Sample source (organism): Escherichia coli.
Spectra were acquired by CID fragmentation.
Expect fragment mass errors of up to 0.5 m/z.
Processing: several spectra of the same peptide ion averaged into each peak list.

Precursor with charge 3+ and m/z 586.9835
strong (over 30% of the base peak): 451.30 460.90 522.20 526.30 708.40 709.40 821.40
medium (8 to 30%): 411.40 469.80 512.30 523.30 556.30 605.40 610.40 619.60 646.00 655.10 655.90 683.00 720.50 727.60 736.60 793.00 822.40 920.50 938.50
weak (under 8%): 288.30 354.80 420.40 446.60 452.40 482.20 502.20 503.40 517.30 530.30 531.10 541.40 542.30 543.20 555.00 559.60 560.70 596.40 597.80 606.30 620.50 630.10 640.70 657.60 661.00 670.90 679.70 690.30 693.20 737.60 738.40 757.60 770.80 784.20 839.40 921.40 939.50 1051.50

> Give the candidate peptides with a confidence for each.
- AHELGMVTVLWAYLR	99%

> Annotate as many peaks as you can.
288.30 = y2, 411.40 = b8-H2O++ or y6++, 420.40 = b8++, 451.30 = y3, 452.40 = y3 isotope, 460.90 = y7++, 469.80 = b9++, 522.20 = y4, 523.30 = y4 isotope, 526.30 = b10++, 610.40 = b11-H2O++, 619.60 = b11++, 646.00 = b12-H2O++ or y11-H2O++, 655.10 = y11++ or b12++, 708.40 = y5, 709.40 = y5 isotope, 727.60 = b13-H2O++, 736.60 = b13++, 793.00 = b14++, 821.40 = y6, 822.40 = y6 isotope, 839.40 = b8, 920.50 = y7, 921.40 = y7 isotope, 938.50 = b9, 939.50 = b9 isotope, 1051.50 = b10

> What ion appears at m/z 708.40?
For m/z 708.40, the assignment is y5: the last 5 residues (WAYLR), charge 1+.

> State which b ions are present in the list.
b8, b9, b10, b11, b13 and b14.

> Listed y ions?
y2, y3, y4, y5, y6 and y7.

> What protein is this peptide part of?
Fructose-bisphosphate aldolase class 1 (fbaB, P0A991), residues 189 to 203.